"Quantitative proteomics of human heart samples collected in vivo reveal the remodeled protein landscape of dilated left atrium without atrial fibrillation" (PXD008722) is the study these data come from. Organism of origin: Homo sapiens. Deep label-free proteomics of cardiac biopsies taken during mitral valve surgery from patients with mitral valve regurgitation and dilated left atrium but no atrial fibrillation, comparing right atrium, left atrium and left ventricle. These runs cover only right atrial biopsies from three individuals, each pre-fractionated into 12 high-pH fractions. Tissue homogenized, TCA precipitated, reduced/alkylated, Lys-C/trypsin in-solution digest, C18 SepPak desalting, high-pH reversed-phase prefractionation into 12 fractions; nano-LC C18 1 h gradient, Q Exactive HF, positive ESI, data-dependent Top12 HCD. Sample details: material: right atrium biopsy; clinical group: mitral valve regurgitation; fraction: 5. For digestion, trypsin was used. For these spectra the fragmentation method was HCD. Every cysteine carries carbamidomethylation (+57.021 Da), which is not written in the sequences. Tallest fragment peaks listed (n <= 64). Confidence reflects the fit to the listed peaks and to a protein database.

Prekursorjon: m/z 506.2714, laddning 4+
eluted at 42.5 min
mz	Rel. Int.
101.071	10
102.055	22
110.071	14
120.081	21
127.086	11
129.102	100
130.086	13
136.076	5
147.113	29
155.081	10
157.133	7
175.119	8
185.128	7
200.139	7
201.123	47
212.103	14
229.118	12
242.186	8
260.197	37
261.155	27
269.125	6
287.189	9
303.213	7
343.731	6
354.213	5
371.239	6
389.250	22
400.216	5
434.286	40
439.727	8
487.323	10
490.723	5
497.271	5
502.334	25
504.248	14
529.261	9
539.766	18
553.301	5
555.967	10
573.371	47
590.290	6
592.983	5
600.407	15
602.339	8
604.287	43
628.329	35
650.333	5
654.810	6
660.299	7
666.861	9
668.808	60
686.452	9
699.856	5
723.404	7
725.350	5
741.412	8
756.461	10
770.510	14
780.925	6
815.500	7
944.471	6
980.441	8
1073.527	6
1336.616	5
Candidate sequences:
1. DLQHRLDEAEQ[+0.9840]LALKGGK - 0.50
2. DLQHRLDEAEQ[+0.9840]IALKGGK - 0.50
Observed mass: 2021.056 Da
Explained peaks for the leading candidate: {"101.071": "imm(Q)", "102.055": "imm(E)", "110.071": "imm(H)", "129.102": "y1-H2O", "130.086": "y1-NH3", "147.113": "y1", "157.133": "LA-CO internal", "185.128": "LA internal", "201.123": "a2", "229.118": "b2", "242.186": "LK internal", "261.155": "y3", "287.189": "y6++", "343.731": "y7++", "371.239": "y4-H2O", "389.250": "y4", "439.727": "b7++", "502.334": "y5", "504.248": "b8++", "539.766": "b9++", "555.967": "y15+++", "573.371": "y6", "604.287": "b10++", "650.333": "b5", "660.299": "b11-NH3++", "668.808": "b11++", "686.452": "y7", "725.350": "b12++", "815.500": "y8", "1336.616": "b11"}